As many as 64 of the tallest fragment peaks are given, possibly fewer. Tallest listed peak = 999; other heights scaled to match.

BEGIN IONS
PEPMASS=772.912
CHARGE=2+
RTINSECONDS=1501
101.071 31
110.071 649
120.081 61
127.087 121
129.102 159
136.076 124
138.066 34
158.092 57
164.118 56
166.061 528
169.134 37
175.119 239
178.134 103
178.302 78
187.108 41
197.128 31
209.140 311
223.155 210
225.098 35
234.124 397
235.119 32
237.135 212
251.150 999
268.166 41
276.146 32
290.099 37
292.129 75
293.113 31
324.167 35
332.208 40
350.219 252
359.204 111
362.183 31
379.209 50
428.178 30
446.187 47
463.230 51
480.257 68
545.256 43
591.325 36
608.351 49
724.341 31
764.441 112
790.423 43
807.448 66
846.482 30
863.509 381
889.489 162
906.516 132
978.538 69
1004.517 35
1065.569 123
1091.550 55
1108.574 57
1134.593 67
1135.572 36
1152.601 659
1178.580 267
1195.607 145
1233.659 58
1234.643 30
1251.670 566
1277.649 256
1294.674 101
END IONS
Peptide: no confident match

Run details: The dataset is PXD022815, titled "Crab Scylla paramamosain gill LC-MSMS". Species sampled: Scylla paramamosain. The sample was digested using trypsin. Instrument: Orbitrap Fusion Lumos, HCD.